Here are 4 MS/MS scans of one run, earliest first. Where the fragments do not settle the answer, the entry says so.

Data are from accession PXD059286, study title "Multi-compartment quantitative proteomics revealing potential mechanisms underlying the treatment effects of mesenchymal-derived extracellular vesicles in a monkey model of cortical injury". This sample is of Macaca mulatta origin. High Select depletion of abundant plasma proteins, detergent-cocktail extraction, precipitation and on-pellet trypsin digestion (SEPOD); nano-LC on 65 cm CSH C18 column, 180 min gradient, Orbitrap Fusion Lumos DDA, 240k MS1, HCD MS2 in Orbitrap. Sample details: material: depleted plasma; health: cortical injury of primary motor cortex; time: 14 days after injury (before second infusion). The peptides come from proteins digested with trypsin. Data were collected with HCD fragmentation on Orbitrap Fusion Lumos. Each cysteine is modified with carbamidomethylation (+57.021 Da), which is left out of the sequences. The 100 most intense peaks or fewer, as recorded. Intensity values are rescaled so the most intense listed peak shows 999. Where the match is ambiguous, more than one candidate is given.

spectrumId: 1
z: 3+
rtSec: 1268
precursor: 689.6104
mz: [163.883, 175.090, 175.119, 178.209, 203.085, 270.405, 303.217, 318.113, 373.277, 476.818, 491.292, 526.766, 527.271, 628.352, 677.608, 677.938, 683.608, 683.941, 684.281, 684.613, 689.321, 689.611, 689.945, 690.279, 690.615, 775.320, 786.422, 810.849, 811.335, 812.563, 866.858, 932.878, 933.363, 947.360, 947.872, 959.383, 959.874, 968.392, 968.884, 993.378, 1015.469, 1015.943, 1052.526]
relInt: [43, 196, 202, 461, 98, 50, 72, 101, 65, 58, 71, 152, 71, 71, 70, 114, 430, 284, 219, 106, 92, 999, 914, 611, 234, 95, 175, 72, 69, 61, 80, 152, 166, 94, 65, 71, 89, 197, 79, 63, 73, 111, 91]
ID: MADEAGSEADHEGTHSTKR, carrying a calcium ion in place of two protons (+37.947 Da) at an undetermined site
ID confidence: good
Assignments: 175.119 y1 | 303.217 y2 | 491.292 y4 | 628.352 y5 | 786.422 y7 | 1052.526 y9 | 526.766 y9++ | 775.320 y14++ | 932.878 y17++ | 968.392 y18++ | 203.085 b2 | 318.113 b3 | 959.383 y18-H2O++ | 175.090 a2 | 683.608 p-H2O+++ | 689.611 p+++ | 527.271 y9++ 13C | 683.941 p-H2O+++ 13C | 684.281 p-H2O+++ 13C2 | 684.613 p-H2O+++ 13C3 | 689.945 p+++ 13C | 690.279 p+++ 13C2 | 690.615 p+++ 13C3

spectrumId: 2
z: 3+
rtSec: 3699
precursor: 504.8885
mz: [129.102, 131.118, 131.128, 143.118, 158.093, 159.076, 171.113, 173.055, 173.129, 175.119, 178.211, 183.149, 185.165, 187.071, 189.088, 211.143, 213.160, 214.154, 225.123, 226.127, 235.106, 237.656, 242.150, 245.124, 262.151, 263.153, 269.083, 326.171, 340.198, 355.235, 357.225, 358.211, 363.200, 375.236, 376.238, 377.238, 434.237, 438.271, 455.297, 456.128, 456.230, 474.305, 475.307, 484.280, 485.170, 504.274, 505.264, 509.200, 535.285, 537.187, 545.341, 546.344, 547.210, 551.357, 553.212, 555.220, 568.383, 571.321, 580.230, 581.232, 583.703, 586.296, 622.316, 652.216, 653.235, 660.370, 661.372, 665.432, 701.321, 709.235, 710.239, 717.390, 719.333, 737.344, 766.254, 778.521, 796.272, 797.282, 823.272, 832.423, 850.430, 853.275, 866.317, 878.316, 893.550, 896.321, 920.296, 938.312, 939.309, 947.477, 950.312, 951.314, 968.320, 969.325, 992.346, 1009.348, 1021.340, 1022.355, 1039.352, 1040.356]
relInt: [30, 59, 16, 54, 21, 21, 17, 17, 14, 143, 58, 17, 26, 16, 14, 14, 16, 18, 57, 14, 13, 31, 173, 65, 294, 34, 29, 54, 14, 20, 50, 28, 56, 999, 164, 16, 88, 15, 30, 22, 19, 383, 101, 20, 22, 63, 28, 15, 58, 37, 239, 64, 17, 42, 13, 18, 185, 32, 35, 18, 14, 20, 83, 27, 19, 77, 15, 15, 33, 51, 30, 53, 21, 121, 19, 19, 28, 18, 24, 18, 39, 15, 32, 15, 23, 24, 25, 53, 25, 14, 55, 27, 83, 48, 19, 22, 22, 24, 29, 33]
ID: IQIEDGSGDAVLSR plus an iron(III) ion in place of three protons (+52.911 Da), site not determined
ID confidence: good
Assignments: 175.119 y1 | 262.151 y2 | 375.236 y3 | 474.305 y4 | 237.656 y4++ | 545.341 y5 | 660.370 y6 | 717.390 y7 | 242.150 b2 | 355.235 b3 | 537.187 b4 | 652.216 b5 | 709.235 b6 | 796.272 b7 | 968.320 b9 | 1039.352 b10 | 158.093 y1-NH3 | 245.124 y2-NH3 | 357.225 y3-H2O | 358.211 y3-NH3 | 225.123 b2-NH3 | 950.312 b9-H2O | 1021.340 b10-H2O | 214.154 a2 | 143.118 internal AV-CO | 159.076 internal DA-CO | 171.113 internal AV | 173.055 internal DG | 185.165 internal VL-CO | 187.071 internal DA | 213.160 internal VL | 226.127 b2-NH3 13C | 263.153 y2 13C | 376.238 y3 13C | 377.238 y3 13C2 | 475.307 y4 13C | 546.344 y5 13C | 661.372 y6 13C | 710.239 b6 13C | 797.282 b7 13C | 951.314 b9-H2O 13C | 969.325 b9 13C | 1040.356 b10 13C

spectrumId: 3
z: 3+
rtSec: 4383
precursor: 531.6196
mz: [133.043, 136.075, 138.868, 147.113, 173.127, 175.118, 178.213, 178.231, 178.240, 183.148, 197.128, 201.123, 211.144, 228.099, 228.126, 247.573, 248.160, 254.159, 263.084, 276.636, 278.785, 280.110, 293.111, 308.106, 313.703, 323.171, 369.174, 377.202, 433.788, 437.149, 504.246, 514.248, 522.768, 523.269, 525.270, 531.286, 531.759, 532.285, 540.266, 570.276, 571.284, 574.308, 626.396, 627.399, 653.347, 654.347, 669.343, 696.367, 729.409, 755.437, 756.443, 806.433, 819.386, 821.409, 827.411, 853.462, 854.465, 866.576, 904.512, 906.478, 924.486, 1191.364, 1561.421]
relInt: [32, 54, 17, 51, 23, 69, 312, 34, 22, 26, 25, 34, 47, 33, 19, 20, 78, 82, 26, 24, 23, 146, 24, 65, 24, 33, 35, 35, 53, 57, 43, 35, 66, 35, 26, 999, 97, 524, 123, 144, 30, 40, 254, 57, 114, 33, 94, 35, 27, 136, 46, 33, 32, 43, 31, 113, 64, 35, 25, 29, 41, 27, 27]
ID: RPW[+15.9949]NVASLIYETK
ID confidence: fair
Assignments: 147.113 y1 | 248.160 y2 | 377.202 y3 | 540.266 y4 | 653.347 y5 | 853.462 y7 | 254.159 b2 | 570.276 b4 | 669.343 b5 | 827.411 b7 | 906.478 y8-H2O | 276.636 b4-H2O++ | 136.075 immonium Y | 571.284 b4 13C | 654.347 y5 13C | 854.465 y7 13C

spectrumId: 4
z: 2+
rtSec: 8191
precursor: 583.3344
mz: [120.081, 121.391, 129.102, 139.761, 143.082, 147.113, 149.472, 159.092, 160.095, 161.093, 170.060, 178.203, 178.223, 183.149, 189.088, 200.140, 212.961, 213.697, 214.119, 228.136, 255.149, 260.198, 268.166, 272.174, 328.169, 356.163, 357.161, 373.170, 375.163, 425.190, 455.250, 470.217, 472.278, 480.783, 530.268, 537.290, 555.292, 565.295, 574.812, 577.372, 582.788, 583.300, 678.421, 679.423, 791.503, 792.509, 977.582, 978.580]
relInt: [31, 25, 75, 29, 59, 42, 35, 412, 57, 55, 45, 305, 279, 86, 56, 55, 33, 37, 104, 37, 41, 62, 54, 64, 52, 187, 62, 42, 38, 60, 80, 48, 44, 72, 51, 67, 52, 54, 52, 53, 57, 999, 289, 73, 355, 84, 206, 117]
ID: STWLTAFVLK
ID confidence: firm
Assignments: 147.113 y1 | 260.198 y2 | 577.372 y5 | 678.421 y6 | 791.503 y7 | 977.582 y8 | 189.088 b2 | 375.163 b3 | 129.102 y1-H2O | 480.783 y8-NH3++ | 357.161 b3-H2O | 161.093 a2 | 120.081 immonium F | 159.092 immonium W | 160.095 immonium W 13C | 679.423 y6 13C | 792.509 y7 13C | 978.580 y8 13C